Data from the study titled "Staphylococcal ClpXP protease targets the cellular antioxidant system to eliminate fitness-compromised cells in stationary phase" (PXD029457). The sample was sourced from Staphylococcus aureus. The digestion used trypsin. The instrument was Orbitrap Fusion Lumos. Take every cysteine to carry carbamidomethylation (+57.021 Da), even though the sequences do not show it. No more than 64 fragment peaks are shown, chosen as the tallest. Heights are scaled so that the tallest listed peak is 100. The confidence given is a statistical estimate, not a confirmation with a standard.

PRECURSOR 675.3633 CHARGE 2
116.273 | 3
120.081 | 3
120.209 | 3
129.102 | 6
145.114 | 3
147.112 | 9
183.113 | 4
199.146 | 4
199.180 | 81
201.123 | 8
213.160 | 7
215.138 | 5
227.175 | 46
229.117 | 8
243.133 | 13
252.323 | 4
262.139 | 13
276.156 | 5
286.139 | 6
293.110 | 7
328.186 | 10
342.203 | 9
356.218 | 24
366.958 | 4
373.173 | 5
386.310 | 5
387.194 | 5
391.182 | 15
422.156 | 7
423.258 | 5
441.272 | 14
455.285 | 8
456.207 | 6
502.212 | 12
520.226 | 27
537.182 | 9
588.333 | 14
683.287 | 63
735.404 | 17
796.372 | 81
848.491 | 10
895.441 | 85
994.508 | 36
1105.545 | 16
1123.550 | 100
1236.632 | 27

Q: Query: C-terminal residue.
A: Lysine, K.

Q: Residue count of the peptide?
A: It has 11 residues.

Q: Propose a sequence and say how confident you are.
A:
1. ILEVVLYEEDK - very high, 99%

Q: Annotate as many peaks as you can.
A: y1-H2O 129.102, y1 147.112, a2 199.180, int(EV-CO) 201.123, int(VL) 213.160, int(LE-CO) 215.138, b2 227.175, int(EV) 229.117, int(LE) 243.133, y2 262.139, int(EVV) 328.186, int(LEV) 342.203, b3 356.218, y3-H2O 373.173, y3 391.182, int(YEE) 422.156, int(LEVV) 441.272, b4 455.285, y4-H2O 502.212, y4 520.226, int(YEED) 537.182, y5 683.287, y6 796.372, y7 895.441, y8 994.508, y9-H2O 1105.545, y9 1123.550, y10 1236.632

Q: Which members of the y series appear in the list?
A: y1, y2, y3, y4, y5, y6, y7, y8, y9 and y10.

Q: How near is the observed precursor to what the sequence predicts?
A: Against the calculated m/z of 675.3636, the error is -0.4 ppm.

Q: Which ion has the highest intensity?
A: The peak at m/z 1123.550 is the ion y9, which here means the last 9 residues (EVVLYEEDK), charge 1+.